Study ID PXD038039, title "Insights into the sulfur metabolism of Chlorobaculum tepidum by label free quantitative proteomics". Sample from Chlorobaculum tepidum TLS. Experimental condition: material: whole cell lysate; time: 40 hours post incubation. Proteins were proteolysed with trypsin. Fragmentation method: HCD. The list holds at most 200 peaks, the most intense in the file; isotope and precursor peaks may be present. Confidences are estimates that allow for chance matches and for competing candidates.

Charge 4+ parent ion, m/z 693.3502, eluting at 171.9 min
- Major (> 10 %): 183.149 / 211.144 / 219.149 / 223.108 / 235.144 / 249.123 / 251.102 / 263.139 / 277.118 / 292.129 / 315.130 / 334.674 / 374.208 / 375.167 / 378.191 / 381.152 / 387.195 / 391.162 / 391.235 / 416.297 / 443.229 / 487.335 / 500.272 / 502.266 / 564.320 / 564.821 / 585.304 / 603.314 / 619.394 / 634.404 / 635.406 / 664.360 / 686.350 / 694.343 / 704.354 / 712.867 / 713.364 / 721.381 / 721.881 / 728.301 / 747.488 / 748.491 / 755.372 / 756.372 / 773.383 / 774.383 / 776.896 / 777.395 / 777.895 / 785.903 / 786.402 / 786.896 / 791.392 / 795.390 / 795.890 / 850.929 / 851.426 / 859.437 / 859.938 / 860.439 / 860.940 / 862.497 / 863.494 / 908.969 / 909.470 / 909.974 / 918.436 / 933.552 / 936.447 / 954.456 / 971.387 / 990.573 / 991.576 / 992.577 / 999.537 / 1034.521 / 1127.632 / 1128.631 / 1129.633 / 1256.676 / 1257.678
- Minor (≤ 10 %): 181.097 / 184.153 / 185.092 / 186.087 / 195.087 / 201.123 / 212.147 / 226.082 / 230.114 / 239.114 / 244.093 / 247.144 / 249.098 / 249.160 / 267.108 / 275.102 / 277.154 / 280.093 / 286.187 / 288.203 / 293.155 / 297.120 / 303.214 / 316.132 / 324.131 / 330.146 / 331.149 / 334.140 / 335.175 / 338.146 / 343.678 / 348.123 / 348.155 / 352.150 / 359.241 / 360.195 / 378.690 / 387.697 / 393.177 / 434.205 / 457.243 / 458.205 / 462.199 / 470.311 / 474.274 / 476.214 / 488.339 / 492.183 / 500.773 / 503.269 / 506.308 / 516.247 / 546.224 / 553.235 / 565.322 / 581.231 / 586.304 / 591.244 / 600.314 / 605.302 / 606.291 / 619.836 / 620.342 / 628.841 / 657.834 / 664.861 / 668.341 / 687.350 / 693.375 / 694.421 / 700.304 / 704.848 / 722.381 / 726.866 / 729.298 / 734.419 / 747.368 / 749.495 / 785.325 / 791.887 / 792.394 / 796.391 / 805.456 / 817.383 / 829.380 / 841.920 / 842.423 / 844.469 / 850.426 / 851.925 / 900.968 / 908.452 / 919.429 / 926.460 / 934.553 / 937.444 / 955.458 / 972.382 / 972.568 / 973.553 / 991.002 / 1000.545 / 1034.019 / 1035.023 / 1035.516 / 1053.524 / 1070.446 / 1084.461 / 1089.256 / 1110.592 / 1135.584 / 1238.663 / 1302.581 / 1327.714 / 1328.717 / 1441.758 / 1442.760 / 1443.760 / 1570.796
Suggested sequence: PIYQTTSYVFENAEHGADLFALRK
ID confidence: firm
Chemical formula: C127H188N32O38 | Precursor mass error: -1.6 ppm | Explained intensity: 75% | Cleavages seen: 20 of 23 | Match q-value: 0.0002 | Species: Chlorobaculum tepidum | Neutral mass: 2769.372 Da | Specificity: one end was not made by the enzyme
Peak annotations:
303.214 → y2
416.297 → y3
487.335 → y4
634.404 → y5
747.488 → y6
933.552 → y8
990.573 → y9
1127.632 → y10
564.320 → y10²⁺
1256.676 → y11
628.841 → y11²⁺
1327.714 → y12
664.360 → y12²⁺
1441.758 → y13
721.381 → y13²⁺
1570.796 → y14
785.903 → y14²⁺
859.437 → y15²⁺
908.969 → y16²⁺
1034.019 → y18²⁺
211.144 → b2
374.208 → b3
502.266 → b4
603.314 → b5
704.354 → b6
791.392 → b7
954.456 → b8
1053.524 → b9
286.187 → y2-NH3
470.311 → y4-NH3
972.568 → y9-H2O
973.553 → y9-NH3
1238.663 → y11-H2O
619.836 → y11-H2O²⁺
712.867 → y13-NH3²⁺
776.896 → y14-H2O²⁺
777.395 → y14-NH3²⁺
850.426 → y15-H2O²⁺
850.929 → y15-NH3²⁺
585.304 → b5-H2O
686.350 → b6-H2O
773.383 → b7-H2O
936.447 → b8-H2O
183.149 → a2
474.274 → a4
926.460 → a8
186.087 → int(NA)
195.087 → int(HG)
219.149 → int(VF-CO)
223.108 → int(SY-CO)
226.082 → int(EN-H2O)
230.114 → int(QT)
235.144 → int(YV-CO)
239.114 → int(EH-CO)
244.093 → int(EN)
247.144 → int(VF)
249.098 → int(EH-H2O)
249.123 → int(FE-CO)
249.160 → int(IY-CO)
251.102 → int(SY)
263.139 → int(YV)
267.108 → int(EH)
277.118 → int(FE)
277.154 → int(IY)
292.129 → int(YQ)
297.120 → int(ENA-H2O)
315.130 → int(ENA)
324.131 → int(EHG)
334.140 → int(TSY-H2O)
338.146 → int(AEH)
352.150 → int(TSY)
375.167 → int(YQT-H2O)
381.152 → int(HGAD)
391.162 → int(FEN)
393.177 → int(YQT)
462.199 → int(FENA)
184.153 → a2 M+1
212.147 → b2 M+1
316.132 → int(ENA) M+1
488.339 → y4 M+1
503.269 → b4 M+1
564.821 → y10²⁺ M+1
565.322 → y10²⁺ M+2
586.304 → b5-H2O M+1
620.342 → y11-H2O²⁺ M+1
635.406 → y5 M+1
664.861 → y12²⁺ M+1
687.350 → b6-H2O M+1
713.364 → y13-NH3²⁺ M+1
721.881 → y13²⁺ M+1
722.381 → y13²⁺ M+2
748.491 → y6 M+1
749.495 → y6 M+2
774.383 → b7-H2O M+1
777.895 → y14-NH3²⁺ M+1
786.402 → y14²⁺ M+1
786.896 → y14²⁺ M+2
792.394 → b7 M+1
851.426 → y15-NH3²⁺ M+1
851.925 → y15-NH3²⁺ M+2
859.938 → y15²⁺ M+1
860.439 → y15²⁺ M+2
860.940 → y15²⁺ M+3
909.470 → y16²⁺ M+1
909.974 → y16²⁺ M+2
934.553 → y8 M+1
937.444 → b8-H2O M+1
955.458 → b8 M+1
991.576 → y9 M+1
992.577 → y9 M+2
1128.631 → y10 M+1
1129.633 → y10 M+2
1257.678 → y11 M+1
1328.717 → y12 M+1
1442.760 → y13 M+1
1443.760 → y13 M+2